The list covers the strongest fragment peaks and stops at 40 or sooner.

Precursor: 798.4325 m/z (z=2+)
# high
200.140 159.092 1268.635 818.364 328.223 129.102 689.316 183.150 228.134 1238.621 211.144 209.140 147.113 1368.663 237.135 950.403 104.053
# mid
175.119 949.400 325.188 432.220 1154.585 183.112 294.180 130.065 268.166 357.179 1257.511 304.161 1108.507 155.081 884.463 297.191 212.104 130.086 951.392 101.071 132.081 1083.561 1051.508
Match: KFAHTDAIAQAGGPLV (probable, 90%)
Mods: none
Bond coverage: 4 of 15
Order not fixed by the main ion series: K1-I8, A9-Q10, P14-V16
Ions assigned: 1268.635 b13 | 328.223 y3 | 1154.585 b11 | 884.463 b8 | 101.071 immonium Q | 1083.561 b10

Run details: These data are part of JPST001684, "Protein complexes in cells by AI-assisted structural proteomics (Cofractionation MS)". The sample analysed here came from Bacillus subtilis subsp. subtilis str. 168. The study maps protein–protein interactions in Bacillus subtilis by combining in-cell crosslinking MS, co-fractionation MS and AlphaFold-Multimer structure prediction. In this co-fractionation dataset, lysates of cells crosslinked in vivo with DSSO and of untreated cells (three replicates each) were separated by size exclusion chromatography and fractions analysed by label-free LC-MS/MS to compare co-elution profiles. Sample details: strain: 168. The digesting enzyme was trypsin. Which instrument? Q Exactive.